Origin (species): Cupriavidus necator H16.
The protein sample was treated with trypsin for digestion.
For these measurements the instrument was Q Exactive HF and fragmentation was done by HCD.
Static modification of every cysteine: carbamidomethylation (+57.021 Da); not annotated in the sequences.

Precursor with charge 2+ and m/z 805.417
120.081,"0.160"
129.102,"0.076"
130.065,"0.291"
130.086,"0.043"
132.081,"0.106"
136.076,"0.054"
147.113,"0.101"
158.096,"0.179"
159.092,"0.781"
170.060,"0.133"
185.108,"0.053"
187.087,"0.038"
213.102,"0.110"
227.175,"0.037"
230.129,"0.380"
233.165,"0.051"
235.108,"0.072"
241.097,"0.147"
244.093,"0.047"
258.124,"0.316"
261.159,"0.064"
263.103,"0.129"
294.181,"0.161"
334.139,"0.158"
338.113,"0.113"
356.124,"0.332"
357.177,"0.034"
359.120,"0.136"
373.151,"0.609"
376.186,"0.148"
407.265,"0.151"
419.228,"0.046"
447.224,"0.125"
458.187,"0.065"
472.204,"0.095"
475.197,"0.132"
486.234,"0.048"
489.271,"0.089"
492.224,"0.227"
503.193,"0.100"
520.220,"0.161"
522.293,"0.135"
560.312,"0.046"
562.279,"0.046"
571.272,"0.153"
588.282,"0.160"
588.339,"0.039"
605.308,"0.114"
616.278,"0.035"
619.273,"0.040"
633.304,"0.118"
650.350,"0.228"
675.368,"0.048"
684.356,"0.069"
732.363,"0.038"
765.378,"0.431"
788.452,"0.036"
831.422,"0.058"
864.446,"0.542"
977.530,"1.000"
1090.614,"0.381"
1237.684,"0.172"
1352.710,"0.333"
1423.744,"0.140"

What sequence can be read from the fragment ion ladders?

Neutral mass 1608.819 Da (precursor m/z 805.417, 2+).

y series | from C-terminus | start H2O + H+ (19.018):
y1 147.113: +128.095 = K
y2 294.181: +147.068 = F
y3 407.265: +113.084 = L/I
y4 522.293: +115.028 = D
y5 650.350: +128.057 = Q
y6 765.378: +115.028 = D
y7 864.446: +99.068 = V
y8 977.530: +113.084 = L/I
y9 1090.614: +113.084 = L/I
y10 1237.684: +147.070 = F
y11 1352.710: +115.026 = D
y12 1423.744: +71.034 = A
Delta mass, final y ion to intact peptide (MH+): 186.08 = W

b series (read from the N-terminus; start 1.007, a proton):
b2 258.124: +257.117 = perhaps A + W, or E + Q (order unknown)
b3 373.151: +115.027 = D
b4 520.220: +147.069 = F
b5 633.304: +113.084 = L/I

The sequence assigned to this spectrum is WADFILVDQDLFK, and its computed mass is 1608.819 Da. These steps cannot tell L from I.

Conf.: 0.99
Peak annotations:
- 120.081: Imm-F
- 129.102: y1-H2O
- 130.086: y1-NH3
- 147.113: y1
- 159.092: Imm-W
- 227.175: IL internal
- 230.129: a2
- 233.165: FI-CO internal
- 235.108: DF-CO internal
- 244.093: DQ internal
- 258.124: b2
- 261.159: FI internal
- 263.103: DF internal
- 294.181: y2
- 334.139: ADF internal
- 357.177: QDL internal
- 359.120: DQD internal
- 373.151: b3
- 376.186: DFI internal
- 407.265: y3
- 447.224: ADFI internal
- 458.187: VDQD internal
- 472.204: DQDL internal
- 489.271: y8 2+
- 492.224: a4
- 520.220: b4
- 522.293: y4
- 605.308: a5
- 633.304: b5
- 650.350: y5
- 765.378: y6
- 864.446: y7
- 977.530: y8
- 1090.614: y9
- 1237.684: y10
- 1352.710: y11
- 1423.744: y12